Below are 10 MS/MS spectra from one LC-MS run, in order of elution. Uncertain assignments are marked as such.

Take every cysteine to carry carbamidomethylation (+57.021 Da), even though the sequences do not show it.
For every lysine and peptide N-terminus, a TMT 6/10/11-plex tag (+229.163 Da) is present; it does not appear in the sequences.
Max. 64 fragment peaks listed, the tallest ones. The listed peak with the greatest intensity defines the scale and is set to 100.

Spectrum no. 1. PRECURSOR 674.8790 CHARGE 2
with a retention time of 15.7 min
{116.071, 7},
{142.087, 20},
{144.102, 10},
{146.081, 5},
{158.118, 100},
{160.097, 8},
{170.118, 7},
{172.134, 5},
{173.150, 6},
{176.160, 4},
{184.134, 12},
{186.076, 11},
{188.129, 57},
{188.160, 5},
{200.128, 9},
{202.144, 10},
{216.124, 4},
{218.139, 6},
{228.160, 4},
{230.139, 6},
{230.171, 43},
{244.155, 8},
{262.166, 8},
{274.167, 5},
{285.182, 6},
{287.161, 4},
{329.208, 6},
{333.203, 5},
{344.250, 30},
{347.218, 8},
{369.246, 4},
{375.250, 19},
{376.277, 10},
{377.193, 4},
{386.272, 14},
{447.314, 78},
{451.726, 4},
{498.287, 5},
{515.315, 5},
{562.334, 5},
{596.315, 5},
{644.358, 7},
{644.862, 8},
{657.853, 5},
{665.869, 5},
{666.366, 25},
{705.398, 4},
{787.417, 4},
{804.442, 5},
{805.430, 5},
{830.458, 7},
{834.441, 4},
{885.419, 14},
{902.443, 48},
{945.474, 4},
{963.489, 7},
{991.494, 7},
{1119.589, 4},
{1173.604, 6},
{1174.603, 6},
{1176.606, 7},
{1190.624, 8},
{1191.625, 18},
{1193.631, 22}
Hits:
1. REEE(me)DAK, highly likely, 90%
Explained peaks: {"376.277": "y1", "447.314": "y2", "705.398": "y4", "834.441": "y5", "963.489": "y6", "386.272": "b1", "515.315": "b2", "644.358": "b3", "787.417": "b4", "902.443": "b5", "451.726": "b5²⁺", "945.474": "y6-H2O", "498.287": "b2-NH3", "885.419": "b5-NH3", "665.869": "parent-H2O²⁺", "666.366": "parent-NH3²⁺", "230.171": "intact tag"}

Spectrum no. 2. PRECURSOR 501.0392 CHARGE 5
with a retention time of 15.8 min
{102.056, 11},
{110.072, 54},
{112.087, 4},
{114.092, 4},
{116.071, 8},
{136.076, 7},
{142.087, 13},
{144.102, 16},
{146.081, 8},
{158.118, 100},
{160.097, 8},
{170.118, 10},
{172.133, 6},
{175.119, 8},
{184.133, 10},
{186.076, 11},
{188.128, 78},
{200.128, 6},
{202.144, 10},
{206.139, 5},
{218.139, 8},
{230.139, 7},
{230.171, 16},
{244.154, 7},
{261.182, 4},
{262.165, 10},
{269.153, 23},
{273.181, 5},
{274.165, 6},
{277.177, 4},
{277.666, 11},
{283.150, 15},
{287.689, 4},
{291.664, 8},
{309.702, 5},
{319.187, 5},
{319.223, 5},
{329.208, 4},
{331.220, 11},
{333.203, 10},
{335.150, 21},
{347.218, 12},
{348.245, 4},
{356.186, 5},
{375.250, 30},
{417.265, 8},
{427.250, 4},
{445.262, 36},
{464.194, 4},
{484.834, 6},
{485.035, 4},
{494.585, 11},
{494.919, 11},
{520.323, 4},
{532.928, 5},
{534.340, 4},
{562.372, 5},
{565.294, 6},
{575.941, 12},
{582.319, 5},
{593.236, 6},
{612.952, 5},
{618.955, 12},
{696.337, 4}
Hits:
1. TNHEEDKM(ox)RYEEECR as its M+1 isotope, almost certain, 99%
Explained peaks: {"175.119": "y1", "335.150": "y2", "464.194": "y3", "593.236": "y4", "331.220": "b1", "445.262": "b2", "582.319": "b3", "291.664": "b3²⁺", "356.186": "b4²⁺", "427.250": "b2-H2O", "565.294": "b3-NH3", "283.150": "b3-NH3²⁺", "417.265": "a2", "102.056": "immonium E", "110.072": "immonium H", "112.087": "immonium R-NH3", "136.076": "immonium Y", "230.171": "intact tag"}

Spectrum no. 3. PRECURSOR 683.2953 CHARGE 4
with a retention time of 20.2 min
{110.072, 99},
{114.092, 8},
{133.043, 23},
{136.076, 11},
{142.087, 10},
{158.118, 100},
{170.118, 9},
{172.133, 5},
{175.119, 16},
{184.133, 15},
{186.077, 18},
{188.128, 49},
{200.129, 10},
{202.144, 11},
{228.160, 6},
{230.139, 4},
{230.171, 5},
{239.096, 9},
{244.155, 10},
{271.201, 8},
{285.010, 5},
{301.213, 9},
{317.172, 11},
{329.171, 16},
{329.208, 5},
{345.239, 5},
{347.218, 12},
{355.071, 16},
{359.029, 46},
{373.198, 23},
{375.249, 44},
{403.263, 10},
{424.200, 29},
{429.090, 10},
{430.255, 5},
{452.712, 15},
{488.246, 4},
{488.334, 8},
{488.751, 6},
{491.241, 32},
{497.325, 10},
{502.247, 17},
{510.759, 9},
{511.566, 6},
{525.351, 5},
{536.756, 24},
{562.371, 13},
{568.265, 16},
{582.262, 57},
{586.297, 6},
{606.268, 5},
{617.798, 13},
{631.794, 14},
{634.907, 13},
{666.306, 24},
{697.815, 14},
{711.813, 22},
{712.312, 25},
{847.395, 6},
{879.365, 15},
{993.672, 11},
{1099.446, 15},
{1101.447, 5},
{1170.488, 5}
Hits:
1. GRCEDGVCVCHAGYSGEDCGVR as its M+1 isotope, almost certain, 99%
Explained peaks: {"175.119": "y1", "491.241": "y4", "606.268": "y5", "879.365": "y8", "1099.446": "y10", "1170.488": "y11", "847.395": "b5", "424.200": "b5²⁺", "452.712": "b6²⁺", "502.247": "b7²⁺", "582.262": "b8²⁺", "631.794": "b9²⁺", "711.813": "b10²⁺", "586.297": "b3-NH3", "110.072": "immonium H", "133.043": "immonium C(cam)", "136.076": "immonium Y", "230.171": "intact tag", "712.312": "b10²⁺ isotope"}

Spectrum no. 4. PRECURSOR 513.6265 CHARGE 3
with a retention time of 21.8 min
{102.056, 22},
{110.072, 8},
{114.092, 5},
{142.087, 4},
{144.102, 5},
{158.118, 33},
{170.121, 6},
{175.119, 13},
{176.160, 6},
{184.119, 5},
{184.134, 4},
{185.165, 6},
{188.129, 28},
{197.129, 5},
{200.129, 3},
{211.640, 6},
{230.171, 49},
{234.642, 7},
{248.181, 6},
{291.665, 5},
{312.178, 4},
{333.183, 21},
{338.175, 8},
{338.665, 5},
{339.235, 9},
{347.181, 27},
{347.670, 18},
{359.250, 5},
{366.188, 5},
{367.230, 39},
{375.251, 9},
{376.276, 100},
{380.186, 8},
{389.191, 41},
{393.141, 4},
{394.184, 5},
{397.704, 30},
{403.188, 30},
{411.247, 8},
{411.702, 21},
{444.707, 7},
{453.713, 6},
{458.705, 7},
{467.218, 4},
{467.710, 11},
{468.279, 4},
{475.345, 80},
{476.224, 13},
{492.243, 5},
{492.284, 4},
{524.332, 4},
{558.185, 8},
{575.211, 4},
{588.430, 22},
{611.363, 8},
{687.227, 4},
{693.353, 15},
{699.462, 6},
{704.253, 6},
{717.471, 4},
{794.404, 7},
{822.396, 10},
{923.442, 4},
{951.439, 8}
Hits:
1. HTD(-h2o)QEELVK, highly likely, 85%
Explained peaks: {"376.276": "y1", "475.345": "y2", "588.430": "y3", "717.471": "y4", "367.230": "b1", "184.119": "b1²⁺", "468.279": "b2", "234.642": "b2²⁺", "693.353": "b4", "347.181": "b4²⁺", "822.396": "b5", "411.702": "b5²⁺", "951.439": "b6", "476.224": "b6²⁺", "359.250": "y1-NH3", "699.462": "y4-H2O", "338.175": "b4-H2O²⁺", "338.665": "b4-NH3²⁺", "403.188": "b5-NH3²⁺", "467.218": "b6-H2O²⁺", "467.710": "b6-NH3²⁺", "339.235": "a1", "794.404": "a5", "923.442": "a6", "102.056": "immonium E", "110.072": "immonium H", "230.171": "intact tag"}

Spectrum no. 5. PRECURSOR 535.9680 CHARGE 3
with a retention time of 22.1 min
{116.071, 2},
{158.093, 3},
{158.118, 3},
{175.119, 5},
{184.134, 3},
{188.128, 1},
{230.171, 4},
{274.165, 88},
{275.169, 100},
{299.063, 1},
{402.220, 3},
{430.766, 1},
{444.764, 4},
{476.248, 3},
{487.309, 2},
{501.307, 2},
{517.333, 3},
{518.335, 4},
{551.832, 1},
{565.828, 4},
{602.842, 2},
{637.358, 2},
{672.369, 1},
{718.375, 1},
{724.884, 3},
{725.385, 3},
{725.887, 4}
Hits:
1. GDKEIEE(me)SAR, about even, 40%
Explained peaks: {"175.119": "y1", "476.248": "y4", "718.375": "y6", "602.842": "y8²⁺", "402.220": "b2", "444.764": "b4²⁺", "501.307": "b5²⁺", "565.828": "b6²⁺", "637.358": "b7²⁺", "158.093": "y1-NH3", "230.171": "intact tag"}

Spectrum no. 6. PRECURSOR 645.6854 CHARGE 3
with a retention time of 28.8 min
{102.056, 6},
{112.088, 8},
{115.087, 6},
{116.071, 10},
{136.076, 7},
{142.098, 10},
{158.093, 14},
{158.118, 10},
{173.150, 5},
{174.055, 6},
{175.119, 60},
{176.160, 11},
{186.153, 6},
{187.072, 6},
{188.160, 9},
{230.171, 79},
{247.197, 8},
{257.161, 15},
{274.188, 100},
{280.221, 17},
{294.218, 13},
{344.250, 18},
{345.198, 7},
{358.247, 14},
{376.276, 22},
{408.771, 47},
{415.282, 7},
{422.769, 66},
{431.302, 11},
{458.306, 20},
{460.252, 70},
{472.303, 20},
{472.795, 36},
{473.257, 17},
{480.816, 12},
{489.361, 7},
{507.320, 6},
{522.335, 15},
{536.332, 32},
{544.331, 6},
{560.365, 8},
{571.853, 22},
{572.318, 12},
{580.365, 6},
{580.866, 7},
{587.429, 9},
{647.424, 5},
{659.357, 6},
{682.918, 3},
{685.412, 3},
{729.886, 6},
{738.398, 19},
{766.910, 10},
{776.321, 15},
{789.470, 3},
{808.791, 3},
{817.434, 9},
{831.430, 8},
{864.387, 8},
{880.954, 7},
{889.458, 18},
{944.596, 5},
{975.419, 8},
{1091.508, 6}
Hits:
1. KQEVQAW(diox)DGEVR, highly likely, 90%
Explained peaks: {"175.119": "y1", "274.188": "y2", "460.252": "y4", "864.387": "y7", "1091.508": "y9", "587.429": "b1", "294.218": "b1²⁺", "358.247": "b2²⁺", "422.769": "b3²⁺", "472.303": "b4²⁺", "536.332": "b5²⁺", "571.853": "b6²⁺", "738.398": "b8²⁺", "766.910": "b9²⁺", "831.430": "b10²⁺", "158.093": "y1-NH3", "257.161": "y2-NH3", "776.321": "y6-NH3", "975.419": "y8-NH3", "729.886": "b8-NH3²⁺", "187.072": "int. GE", "102.056": "immonium E", "112.088": "immonium R-NH3", "230.171": "intact tag"}

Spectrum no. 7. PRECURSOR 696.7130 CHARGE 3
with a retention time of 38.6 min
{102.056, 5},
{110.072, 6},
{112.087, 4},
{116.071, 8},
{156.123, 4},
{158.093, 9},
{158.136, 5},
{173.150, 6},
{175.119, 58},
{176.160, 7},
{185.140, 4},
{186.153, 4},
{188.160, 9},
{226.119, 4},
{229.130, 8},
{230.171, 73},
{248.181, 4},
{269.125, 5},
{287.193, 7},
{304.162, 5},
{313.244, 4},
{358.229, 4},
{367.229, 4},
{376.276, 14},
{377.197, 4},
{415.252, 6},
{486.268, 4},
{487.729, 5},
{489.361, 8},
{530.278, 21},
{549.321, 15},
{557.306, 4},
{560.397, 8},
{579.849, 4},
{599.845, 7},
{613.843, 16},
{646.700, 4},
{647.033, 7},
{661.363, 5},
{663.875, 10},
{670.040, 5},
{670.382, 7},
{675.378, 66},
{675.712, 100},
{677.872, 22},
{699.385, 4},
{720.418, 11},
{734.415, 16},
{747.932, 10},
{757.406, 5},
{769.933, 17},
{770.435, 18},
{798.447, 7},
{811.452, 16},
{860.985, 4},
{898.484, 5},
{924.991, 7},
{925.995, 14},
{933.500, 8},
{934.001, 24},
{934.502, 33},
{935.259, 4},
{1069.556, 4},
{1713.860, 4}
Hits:
1. GQDD(-h2o)LKEQLAM(ox)VER, highly likely, 85%
Explained peaks: {"175.119": "y1", "304.162": "y2", "287.193": "b1", "415.252": "b2", "530.278": "b3", "549.321": "b6²⁺", "613.843": "b7²⁺", "677.872": "b8²⁺", "734.415": "b9²⁺", "769.933": "b10²⁺", "158.093": "y1-NH3", "486.268": "y4-CH4SO", "557.306": "y5-CH4SO", "798.447": "y7-CH4SO", "675.378": "parent-CH4SO³⁺", "102.056": "immonium E", "112.087": "immonium R-NH3", "230.171": "intact tag", "675.712": "parent-CH4SO³⁺ isotope", "770.435": "b10²⁺ isotope"}

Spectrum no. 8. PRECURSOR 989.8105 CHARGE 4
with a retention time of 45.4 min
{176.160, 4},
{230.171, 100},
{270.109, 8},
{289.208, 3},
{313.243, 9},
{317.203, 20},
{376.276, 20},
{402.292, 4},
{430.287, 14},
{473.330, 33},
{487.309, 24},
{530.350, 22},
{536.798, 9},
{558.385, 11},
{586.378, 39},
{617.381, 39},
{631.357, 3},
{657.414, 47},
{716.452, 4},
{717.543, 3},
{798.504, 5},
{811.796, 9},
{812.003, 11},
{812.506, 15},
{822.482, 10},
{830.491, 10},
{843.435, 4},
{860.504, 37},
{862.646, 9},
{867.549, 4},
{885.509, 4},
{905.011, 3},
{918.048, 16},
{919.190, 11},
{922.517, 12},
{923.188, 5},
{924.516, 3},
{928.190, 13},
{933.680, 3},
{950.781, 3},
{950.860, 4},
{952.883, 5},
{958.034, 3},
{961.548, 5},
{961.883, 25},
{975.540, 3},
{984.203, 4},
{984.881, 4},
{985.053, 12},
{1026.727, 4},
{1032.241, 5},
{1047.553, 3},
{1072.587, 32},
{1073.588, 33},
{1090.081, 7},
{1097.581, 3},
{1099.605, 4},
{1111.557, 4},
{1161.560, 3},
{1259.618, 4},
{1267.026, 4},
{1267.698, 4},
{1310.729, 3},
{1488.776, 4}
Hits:
1. SLGVAPLLGNNKPDASKDSTEVPDGSVSGPK as its M+3 isotope, almost certain, 99%
Explained peaks: {"376.276": "y1", "473.330": "y2", "530.350": "y3", "617.381": "y4", "716.452": "y5", "860.504": "y7", "975.540": "y8", "1072.587": "y9", "536.798": "y9²⁺", "1488.776": "y13", "1099.605": "y26³⁺", "317.203": "b1", "430.287": "b2", "487.309": "b3", "586.378": "b4", "657.414": "b5", "867.549": "b7", "812.003": "b12²⁺", "918.048": "b14²⁺", "822.482": "b18³⁺", "928.190": "b21³⁺", "289.208": "a1", "402.292": "a2", "558.385": "a4", "270.109": "int. PDG", "230.171": "intact tag", "812.506": "b12²⁺ isotope", "1073.588": "y9 isotope"}

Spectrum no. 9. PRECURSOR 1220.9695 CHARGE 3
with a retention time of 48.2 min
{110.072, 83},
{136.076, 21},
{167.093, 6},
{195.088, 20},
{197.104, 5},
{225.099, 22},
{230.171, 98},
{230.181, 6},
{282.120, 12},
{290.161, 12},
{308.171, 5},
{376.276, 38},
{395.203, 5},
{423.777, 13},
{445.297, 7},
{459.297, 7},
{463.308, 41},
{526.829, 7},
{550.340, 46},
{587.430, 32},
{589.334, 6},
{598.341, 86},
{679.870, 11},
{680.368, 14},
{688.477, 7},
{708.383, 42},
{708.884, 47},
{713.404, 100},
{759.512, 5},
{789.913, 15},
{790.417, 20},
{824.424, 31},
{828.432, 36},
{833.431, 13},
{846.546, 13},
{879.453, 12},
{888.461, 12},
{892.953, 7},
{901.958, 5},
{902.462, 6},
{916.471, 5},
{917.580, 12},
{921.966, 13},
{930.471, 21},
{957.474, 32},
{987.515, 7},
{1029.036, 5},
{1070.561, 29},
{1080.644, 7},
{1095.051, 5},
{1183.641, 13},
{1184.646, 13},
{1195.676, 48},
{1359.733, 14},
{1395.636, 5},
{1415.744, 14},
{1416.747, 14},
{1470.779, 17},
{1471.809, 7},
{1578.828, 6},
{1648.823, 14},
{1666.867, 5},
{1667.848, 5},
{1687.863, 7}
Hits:
1. KTASAYDYGYSHGLTDSSLLLEDYSSK as its M+2 isotope, almost certain, 99%
Explained peaks: {"376.276": "y1", "463.308": "y2", "550.340": "y3", "713.404": "y4", "828.432": "y5", "957.474": "y6", "1070.561": "y7", "1183.641": "y8", "1470.779": "y11", "587.430": "b1", "688.477": "b2", "759.512": "b3", "846.546": "b4", "423.777": "b4²⁺", "917.580": "b5", "459.297": "b5²⁺", "1080.644": "b6", "1195.676": "b7", "598.341": "b7²⁺", "679.870": "b8²⁺", "708.383": "b9²⁺", "1578.828": "b10", "789.913": "b10²⁺", "833.431": "b11²⁺", "901.958": "b12²⁺", "930.471": "b13²⁺", "1095.051": "b16²⁺", "445.297": "y2-H2O", "589.334": "b7-H2O²⁺", "1648.823": "b11-NH3", "824.424": "b11-H2O²⁺", "892.953": "b12-H2O²⁺", "921.966": "b13-NH3²⁺", "167.093": "int. HG-CO", "195.088": "int. HG", "197.104": "int. SH-CO", "225.099": "int. SH", "282.120": "int. SHG", "308.171": "int. HGL", "395.203": "int. SHGL", "110.072": "immonium H", "136.076": "immonium Y", "230.171": "intact tag", "680.368": "b8²⁺ isotope", "708.884": "b9²⁺ isotope", "790.417": "b10²⁺ isotope", "902.462": "b12²⁺ isotope", "1184.646": "y8 isotope"}

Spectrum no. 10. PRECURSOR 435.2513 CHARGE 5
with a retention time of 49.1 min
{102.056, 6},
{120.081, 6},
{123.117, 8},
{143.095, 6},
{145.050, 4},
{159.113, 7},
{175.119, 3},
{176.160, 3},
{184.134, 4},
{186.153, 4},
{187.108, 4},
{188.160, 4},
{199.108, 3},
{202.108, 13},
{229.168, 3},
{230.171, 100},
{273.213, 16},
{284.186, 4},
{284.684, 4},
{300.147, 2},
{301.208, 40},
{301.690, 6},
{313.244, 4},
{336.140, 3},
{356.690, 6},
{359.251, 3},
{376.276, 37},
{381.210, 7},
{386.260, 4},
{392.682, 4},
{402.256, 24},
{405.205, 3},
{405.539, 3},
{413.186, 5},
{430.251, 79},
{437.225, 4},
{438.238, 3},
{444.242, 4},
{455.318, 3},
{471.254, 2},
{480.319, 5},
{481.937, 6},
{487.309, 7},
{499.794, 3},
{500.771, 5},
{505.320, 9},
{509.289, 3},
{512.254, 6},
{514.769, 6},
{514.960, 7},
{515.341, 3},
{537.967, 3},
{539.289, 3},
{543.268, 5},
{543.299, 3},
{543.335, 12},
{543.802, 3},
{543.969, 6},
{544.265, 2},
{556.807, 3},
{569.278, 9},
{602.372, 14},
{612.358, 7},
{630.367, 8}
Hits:
1. AELSVIFADKPEK + a calcium ion in place of two protons (+37.947 Da) (site open), highly likely, 90%
Explained peaks: {"376.276": "y1", "505.320": "y2", "602.372": "y3", "301.690": "y3²⁺", "480.319": "y4²⁺", "556.807": "y5²⁺", "444.242": "y7³⁺", "481.937": "y8³⁺", "514.960": "y9³⁺", "543.969": "y10³⁺", "301.208": "b1", "430.251": "b2", "543.335": "b3", "630.367": "b4", "359.251": "y1-NH3", "487.309": "y2-H2O", "612.358": "b4-H2O", "273.213": "a1", "402.256": "a2", "515.341": "a3", "159.113": "int. SV-CO", "187.108": "int. SV", "455.318": "int. KP", "102.056": "immonium E", "120.081": "immonium F", "230.171": "intact tag"}

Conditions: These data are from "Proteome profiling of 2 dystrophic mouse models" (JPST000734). Sample: Mus musculus. Recorded for this sample: strain: C57BL/6 background; material: tibialis anterior muscle; health: mixed: healthy and Duchenne muscular dystrophy models; time: 80 weeks of age; multiplexed genotypes: wild type, mdx, mdx52 (3 mice each); fraction: IEF fraction 61. Protease for the digest: trypsin. Acquisition details: instrument Q Exactive, fragmentation HCD.